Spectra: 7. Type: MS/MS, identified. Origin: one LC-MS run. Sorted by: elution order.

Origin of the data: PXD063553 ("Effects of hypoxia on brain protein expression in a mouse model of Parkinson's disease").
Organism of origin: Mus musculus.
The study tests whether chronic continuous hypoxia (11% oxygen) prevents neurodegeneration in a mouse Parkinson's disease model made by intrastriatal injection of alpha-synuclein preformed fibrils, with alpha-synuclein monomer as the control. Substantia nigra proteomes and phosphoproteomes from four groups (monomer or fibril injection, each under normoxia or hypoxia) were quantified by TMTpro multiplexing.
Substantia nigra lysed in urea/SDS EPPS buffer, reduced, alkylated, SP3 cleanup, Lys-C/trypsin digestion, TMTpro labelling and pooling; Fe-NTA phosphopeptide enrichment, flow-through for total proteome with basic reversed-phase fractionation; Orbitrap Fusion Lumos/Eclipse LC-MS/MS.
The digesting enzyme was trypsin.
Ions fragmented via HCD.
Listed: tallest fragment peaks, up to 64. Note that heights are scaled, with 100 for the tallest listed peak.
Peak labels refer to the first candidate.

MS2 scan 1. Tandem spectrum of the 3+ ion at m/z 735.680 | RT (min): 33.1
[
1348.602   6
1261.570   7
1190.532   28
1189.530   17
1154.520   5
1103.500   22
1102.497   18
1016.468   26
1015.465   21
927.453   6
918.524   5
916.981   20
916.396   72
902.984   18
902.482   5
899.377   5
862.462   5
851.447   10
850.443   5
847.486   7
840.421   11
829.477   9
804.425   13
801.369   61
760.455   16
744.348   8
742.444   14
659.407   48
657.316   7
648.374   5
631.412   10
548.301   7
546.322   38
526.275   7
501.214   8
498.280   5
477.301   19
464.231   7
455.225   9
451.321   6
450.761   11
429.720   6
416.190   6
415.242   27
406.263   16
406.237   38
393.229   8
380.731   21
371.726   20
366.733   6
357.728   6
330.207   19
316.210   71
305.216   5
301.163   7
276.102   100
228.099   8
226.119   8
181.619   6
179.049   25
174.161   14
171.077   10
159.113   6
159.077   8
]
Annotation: 179.049 [y1]; 276.102 [y2]; 501.214 [y4]; 657.316 [y5]; 744.348 [y6]; 801.369 [y7]; 916.396 [y8]; 1015.465 [y9]; 1102.497 [y10]; 1189.530 [y11]; 406.263 [b1]; 477.301 [b2]; 899.377 [y8-NH3]; 546.322 [b3-H3PO4]; 659.407 [b4-H3PO4]; 760.455 [b5-H3PO4]; 840.421 [b5-H2O]; 847.486 [b6-H3PO4]; 927.453 [b6-H2O]; 918.524 [b7-H3PO4]; 159.077 [internal SA]; 226.119 [internal PQ]; 301.163 [internal GSR]; 416.190 [internal DGSR]; 305.216 [whole tag]; 1016.468 [y9 isotope]; 1103.500 [y10 isotope]
Possible peptides: {"(+304.21)-TAS(+79.97)LTSASSVDGSRPQPC(+57.02)": 0.99}
Intensity explained: 55%; Source protein: Protein NDRG4 (Ndrg4, Q8BTG7); Precursor neutral mass: 2204.018 Da

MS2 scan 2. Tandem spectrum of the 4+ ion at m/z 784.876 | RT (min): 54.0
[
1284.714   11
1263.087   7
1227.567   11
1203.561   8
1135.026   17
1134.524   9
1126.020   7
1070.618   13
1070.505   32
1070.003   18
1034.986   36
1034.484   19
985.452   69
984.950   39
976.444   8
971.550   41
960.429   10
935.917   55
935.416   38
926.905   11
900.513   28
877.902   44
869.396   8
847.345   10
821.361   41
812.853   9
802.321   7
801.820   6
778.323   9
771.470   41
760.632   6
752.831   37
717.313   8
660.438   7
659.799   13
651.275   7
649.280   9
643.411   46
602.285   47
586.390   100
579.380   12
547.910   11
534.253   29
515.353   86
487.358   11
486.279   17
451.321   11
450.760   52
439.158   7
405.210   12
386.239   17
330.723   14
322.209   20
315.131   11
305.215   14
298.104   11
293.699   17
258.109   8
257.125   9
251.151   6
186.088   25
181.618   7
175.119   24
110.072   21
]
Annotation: 175.119 [y1]; 405.210 [y3]; 534.253 [y4]; 649.280 [y5]; 778.323 [y6]; 651.275 [y10 2+]; 801.820 [y13 2+]; 515.353 [b2]; 586.390 [b3]; 643.411 [b4]; 771.470 [b5]; 900.513 [b6]; 971.550 [b7]; 1070.618 [b8]; 1284.714 [b10]; 847.345 [y7-H3PO4]; 960.429 [y8-H3PO4]; 1203.561 [y10-H3PO4]; 602.285 [y10-H3PO4 2+]; 659.799 [y11-H3PO4 2+]; 717.313 [y12-H3PO4 2+]; 752.831 [y13-H3PO4 2+]; 821.361 [y14-H3PO4 2+]; 877.902 [y15-H3PO4 2+]; 935.416 [y16-H3PO4 2+]; 984.950 [y17-H3PO4 2+]; 1034.484 [y18-H3PO4 2+]; 1070.003 [y19-H3PO4 2+]; 1134.524 [y20-H3PO4 2+]; 487.358 [a2]; 186.088 [internal GQ]; 251.151 [internal LH]; 257.125 [internal AGQ]; 258.109 [internal QE]; 315.131 [internal GQE]; 439.158 [internal HADD]; 110.072 [immonium H]; 305.215 [whole tag]; 802.321 [y13 2+ isotope]; 935.917 [y16-H3PO4 2+ isotope]; 985.452 [y17-H3PO4 2+ isotope]; 1034.986 [y18-H3PO4 2+ isotope]; 1070.505 [y19-H3PO4 2+ isotope]; 1135.026 [y20-H3PO4 2+ isotope]
Possible peptides: {"(+304.21)-PLAGQEAVVDLHADDSRIS(+79.97)EDETER": 0.85, "(+304.21)-PLAGQEAVVDLHADDS(+79.97)RISEDETER": 0.15}
Same sequence; the site is what is uncertain.
Intensity explained: 81%; Source protein: Apoptotic chromatin condensation inducer in the nucleus (Acin1, Q9JIX8); Precursor neutral mass: 3135.475 Da

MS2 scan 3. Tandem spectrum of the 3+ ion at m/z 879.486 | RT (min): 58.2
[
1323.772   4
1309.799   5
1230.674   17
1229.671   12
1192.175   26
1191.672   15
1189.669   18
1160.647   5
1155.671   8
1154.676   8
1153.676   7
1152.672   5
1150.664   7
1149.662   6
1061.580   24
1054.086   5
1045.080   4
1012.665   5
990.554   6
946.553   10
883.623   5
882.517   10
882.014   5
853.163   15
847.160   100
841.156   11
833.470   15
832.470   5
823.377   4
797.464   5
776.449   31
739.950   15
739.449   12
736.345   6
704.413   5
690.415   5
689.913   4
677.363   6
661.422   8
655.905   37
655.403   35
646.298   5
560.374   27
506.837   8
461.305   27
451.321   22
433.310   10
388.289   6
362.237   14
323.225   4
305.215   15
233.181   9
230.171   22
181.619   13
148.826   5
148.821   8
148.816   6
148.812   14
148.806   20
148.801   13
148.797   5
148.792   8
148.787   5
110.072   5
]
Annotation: 451.321 [y1]; 883.623 [y2]; 1012.665 [y3]; 506.837 [y3 2+]; 1309.799 [y6]; 655.403 [y6 2+]; 362.237 [b1]; 461.305 [b2]; 560.374 [b3]; 661.422 [b4]; 776.449 [b5]; 833.470 [b6]; 946.553 [b7]; 1061.580 [b8]; 1160.647 [b9]; 689.913 [y7-H3PO4 2+]; 739.449 [y8-H3PO4 2+]; 882.014 [y11-H3PO4 2+]; 1229.671 [b10-H3PO4]; 433.310 [a2]; 305.215 [whole tag]; 655.905 [y6 2+ isotope]; 690.415 [y7-H3PO4 2+ isotope]; 739.950 [y8-H3PO4 2+ isotope]; 1230.674 [b10-H3PO4 isotope]
Possible peptides: {"(+304.21)-GVVTN(+0.98)GLDVS(+79.97)PAEEK(+304.21)K(+304.21)": 0.90}
Intensity explained: 46%; Source protein: Neurofilament medium polypeptide (Nefm, P08553); Precursor neutral mass: 2635.436 Da

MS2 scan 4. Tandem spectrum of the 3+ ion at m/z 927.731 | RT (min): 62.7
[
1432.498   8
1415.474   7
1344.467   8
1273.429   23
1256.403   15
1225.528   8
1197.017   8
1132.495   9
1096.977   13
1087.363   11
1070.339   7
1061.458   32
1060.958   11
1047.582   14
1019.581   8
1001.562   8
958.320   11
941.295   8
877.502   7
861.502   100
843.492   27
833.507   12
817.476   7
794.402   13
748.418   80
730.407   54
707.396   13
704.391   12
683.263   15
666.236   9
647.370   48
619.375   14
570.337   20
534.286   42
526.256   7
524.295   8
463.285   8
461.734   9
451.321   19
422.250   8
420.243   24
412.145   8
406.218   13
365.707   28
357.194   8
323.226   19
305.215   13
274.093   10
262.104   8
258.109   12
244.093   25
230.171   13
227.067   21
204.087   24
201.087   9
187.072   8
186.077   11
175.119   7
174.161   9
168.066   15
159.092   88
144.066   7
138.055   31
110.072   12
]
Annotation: 412.145 [y4]; 683.263 [y7]; 958.320 [y9]; 1087.363 [y10]; 1273.429 [y12]; 1344.467 [y13]; 420.243 [b1]; 534.286 [b2]; 647.370 [b3]; 748.418 [b4]; 861.502 [b5]; 1047.582 [b6]; 666.236 [y7-NH3]; 941.295 [y9-NH3]; 1070.339 [y10-NH3]; 1256.403 [y12-NH3]; 730.407 [b4-H2O]; 843.492 [b5-H2O]; 619.375 [a3]; 833.507 [a5]; 1019.581 [a6]; 187.072 [internal GE]; 201.087 [internal AE]; 258.109 [internal AGE]; 159.092 [immonium W]; 305.215 [whole tag]
Possible peptides: {"(+304.21)-DNLTLWTSDSAGEEC(+57.02)DAAEGAEN plus a sodium ion in place of a proton (+21.982 Da), site not determined": 0.90}
Source protein: 14-3-3 protein theta (Ywhaq, P68254); Precursor neutral mass: 2780.171 Da

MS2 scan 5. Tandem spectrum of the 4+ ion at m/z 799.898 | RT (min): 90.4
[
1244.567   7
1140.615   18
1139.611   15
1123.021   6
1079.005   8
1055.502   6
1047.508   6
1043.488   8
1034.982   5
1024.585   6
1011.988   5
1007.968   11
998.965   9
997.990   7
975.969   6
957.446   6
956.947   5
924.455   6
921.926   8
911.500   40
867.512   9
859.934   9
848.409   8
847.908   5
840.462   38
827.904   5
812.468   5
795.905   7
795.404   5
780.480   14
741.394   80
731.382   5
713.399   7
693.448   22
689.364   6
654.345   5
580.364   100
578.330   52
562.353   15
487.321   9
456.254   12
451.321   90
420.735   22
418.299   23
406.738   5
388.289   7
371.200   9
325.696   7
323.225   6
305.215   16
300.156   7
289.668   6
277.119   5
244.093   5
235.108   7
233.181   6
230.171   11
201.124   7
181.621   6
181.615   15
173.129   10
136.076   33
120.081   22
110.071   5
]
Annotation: 451.321 [y1]; 580.364 [y2]; 693.448 [y3]; 780.480 [y4]; 867.512 [y5]; 418.299 [b1]; 578.330 [b2]; 741.394 [b3]; 840.462 [b4]; 911.500 [b5]; 1024.585 [b6]; 1139.611 [b7]; 562.353 [y2-H2O]; 713.399 [a3]; 812.468 [a4]; 173.129 [internal SL-CO]; 201.124 [internal SL]; 277.119 [internal FE]; 300.156 [internal ALD]; 120.081 [immonium F]; 136.076 [immonium Y]; 305.215 [whole tag]; 1140.615 [b7 isotope]
Possible peptides: {"(+304.21)-LC(+57.02)YVALDFEQEM(+15.99)ATAASSSSLEK(+304.21) with a sodium ion in place of a proton (+21.982 Da) (unlocalised)": 0.90}
Precursor neutral mass: 3195.563 Da

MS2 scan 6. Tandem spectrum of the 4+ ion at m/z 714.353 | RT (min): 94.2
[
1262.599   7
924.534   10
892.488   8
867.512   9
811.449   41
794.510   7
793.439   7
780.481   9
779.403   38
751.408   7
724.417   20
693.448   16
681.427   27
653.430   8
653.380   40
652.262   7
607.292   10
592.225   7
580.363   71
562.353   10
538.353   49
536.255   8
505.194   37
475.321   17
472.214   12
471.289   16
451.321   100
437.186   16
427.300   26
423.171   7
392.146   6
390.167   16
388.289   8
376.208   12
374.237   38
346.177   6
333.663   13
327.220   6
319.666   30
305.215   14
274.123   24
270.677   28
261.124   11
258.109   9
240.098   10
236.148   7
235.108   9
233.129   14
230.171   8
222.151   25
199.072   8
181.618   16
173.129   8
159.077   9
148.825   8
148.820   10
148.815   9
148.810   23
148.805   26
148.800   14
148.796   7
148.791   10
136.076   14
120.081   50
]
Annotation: 451.321 [y1]; 580.363 [y2]; 693.448 [y3]; 780.481 [y4]; 867.512 [y5]; 274.123 [b2]; 437.186 [b3]; 536.255 [b4]; 607.292 [b5]; 562.353 [y2-H2O]; 392.146 [internal DFE]; 423.171 [internal C(+57.02)YV]; 120.081 [immonium F]; 136.076 [immonium Y]; 305.215 [whole tag]
Possible peptides: {"LC(+57.02)YVALDFEQEMATAASSSSLEK(+304.21)": 0.90}
Intensity explained: 32%; Precursor neutral mass: 2853.383 Da

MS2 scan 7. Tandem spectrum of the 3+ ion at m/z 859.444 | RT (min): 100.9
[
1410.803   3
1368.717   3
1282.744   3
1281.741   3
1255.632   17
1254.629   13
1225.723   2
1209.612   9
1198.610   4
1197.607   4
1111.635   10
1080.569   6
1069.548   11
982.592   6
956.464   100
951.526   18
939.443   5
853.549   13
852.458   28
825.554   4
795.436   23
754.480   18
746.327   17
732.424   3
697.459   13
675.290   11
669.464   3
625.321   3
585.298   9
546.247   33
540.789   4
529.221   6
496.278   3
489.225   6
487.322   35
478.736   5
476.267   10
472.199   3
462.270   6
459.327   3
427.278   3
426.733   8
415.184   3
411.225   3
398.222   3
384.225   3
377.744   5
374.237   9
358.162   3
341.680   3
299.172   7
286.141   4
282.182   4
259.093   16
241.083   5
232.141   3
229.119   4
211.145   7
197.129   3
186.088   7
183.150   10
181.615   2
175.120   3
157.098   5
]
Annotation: 175.120 [y1]; 232.141 [y2]; 489.225 [y4]; 546.247 [y5]; 675.290 [y6]; 746.327 [y7]; 956.464 [y9]; 478.736 [y9 2+]; 1069.548 [y10]; 1197.607 [y11]; 1254.629 [y12]; 585.298 [b2]; 795.436 [b4]; 852.458 [b5]; 951.526 [b6]; 1080.569 [b7]; 1209.612 [b8]; 472.199 [y4-NH3]; 529.221 [y5-NH3]; 939.443 [y9-NH3]; 487.322 [b2-H3PO4]; 697.459 [b4-H3PO4]; 754.480 [b5-H3PO4]; 853.549 [b6-H3PO4]; 982.592 [b7-H3PO4]; 1111.635 [b8-H3PO4]; 1281.741 [b10-H3PO4]; 157.098 [internal GV]; 183.150 [internal LP-CO]; 186.088 [internal GQ]; 211.145 [internal LP]; 229.119 [internal VE]; 241.083 [internal EE-H2O]; 259.093 [internal EE]; 282.182 [internal PLA]; 286.141 [internal GVE]; 299.172 [internal LGQ]; 358.162 [internal VEE]; 411.225 [internal PLAE]; 415.184 [internal GVEE]; 496.278 [internal PLGVE]; 625.321 [internal PLGVEE]; 1198.610 [y11 isotope]; 1255.632 [y12 isotope]; 1282.744 [b10-H3PO4 isotope]
Possible peptides: {"(+304.21)-S(+79.97)LPLGVEELGQLPLAEGPC(+57.02)GR": 0.99}
Intensity explained: 87%; Source protein: Regulator of G-protein signaling 14 (Rgs14, P97492); Precursor neutral mass: 2575.310 Da